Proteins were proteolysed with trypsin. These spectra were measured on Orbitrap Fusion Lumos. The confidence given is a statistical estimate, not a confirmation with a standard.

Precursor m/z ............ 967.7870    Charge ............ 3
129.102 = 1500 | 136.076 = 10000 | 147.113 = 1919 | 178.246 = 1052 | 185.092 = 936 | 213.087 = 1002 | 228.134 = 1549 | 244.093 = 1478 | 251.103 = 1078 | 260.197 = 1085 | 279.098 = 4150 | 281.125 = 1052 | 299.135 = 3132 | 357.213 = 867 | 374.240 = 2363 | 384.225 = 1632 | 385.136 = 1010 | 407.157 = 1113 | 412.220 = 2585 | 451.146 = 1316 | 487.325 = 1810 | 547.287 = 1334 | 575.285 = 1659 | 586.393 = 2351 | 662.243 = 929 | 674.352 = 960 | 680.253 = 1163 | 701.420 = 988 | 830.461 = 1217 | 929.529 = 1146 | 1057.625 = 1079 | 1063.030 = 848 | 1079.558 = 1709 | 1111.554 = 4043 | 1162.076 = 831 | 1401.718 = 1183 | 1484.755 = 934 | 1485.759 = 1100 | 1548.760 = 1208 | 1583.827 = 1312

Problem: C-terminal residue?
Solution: Lysine, i.e. K.

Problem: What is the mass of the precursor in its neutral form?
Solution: Using (m/z − 1.00728) × 3, the mass is 2900.339 Da.

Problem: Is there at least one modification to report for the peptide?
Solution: Yes, namely oxidation on M13.

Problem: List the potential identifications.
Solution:
* GDYDQTPSNLYVM(+15.99)DNDKVEDVLNIK (99%)

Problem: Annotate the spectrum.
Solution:
y1-H2O	129.102
immonium Y	136.076
y1	147.113
internal PS	185.092
internal NL	228.134
internal DQ	244.093
internal DY-CO	251.103
y2	260.197
internal DY	279.098
internal PSN-H2O	281.125
internal PSN	299.135
y3-NH3	357.213
y3	374.240
internal YDQ	407.157
internal PSNL	412.220
b4	451.146
y4	487.325
internal PSNLY	575.285
y5	586.393
b6-H2O	662.243
internal PSNLYV	674.352
b6	680.253
y6	701.420
y7	830.461
y8	929.529
y9	1057.625
y18++	1063.030
y19-CH4SO++	1079.558
y19++	1111.554
y20++	1162.076
y12	1401.718
y13-CH4SO	1484.755
y13-CH4SO iso1	1485.759
y13	1548.760
y14-CH4SO	1583.827